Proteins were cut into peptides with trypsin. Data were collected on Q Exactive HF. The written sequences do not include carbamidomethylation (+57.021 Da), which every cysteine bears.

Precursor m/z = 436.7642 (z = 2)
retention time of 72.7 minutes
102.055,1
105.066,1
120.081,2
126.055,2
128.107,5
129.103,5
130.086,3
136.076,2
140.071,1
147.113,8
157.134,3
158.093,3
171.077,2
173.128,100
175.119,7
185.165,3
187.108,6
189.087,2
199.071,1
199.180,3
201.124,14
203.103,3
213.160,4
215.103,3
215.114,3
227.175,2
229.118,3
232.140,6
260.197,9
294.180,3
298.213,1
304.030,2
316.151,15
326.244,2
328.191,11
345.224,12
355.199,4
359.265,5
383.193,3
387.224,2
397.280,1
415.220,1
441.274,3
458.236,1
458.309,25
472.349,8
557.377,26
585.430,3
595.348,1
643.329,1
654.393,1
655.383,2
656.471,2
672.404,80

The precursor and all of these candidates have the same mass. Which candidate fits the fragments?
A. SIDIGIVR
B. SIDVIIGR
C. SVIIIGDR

B (SIDVIIGR). The number of matched b and y ions is 5 for A, 9 for B and 2 for C.

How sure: confident
Peak identities: y1-NH3 at 158.093; a2 at 173.128; y1 at 175.119; internal VI-CO at 185.165; internal DV-CO at 187.108; internal II-CO at 199.180; b2 at 201.124; internal VI at 213.160; internal DV at 215.103; y2-NH3 at 215.114; internal II at 227.175; internal ID at 229.118; y2 at 232.140; b3 at 316.151; internal VII at 326.244; y6-NH3(2+) at 328.191; y3 at 345.224; a4 at 387.224; b4 at 415.220; internal IDVI at 441.274; y4 at 458.309; y5 at 557.377; y6-H2O at 654.393; y6-NH3 at 655.383; y6 at 672.404
Probable second peptide in the scan: ESAILVLK/2 at m/z 436.78, with y1 at 147.113; y2 at 260.197; y3 at 359.265; y4 at 472.349; y5 at 585.430; y6 at 656.471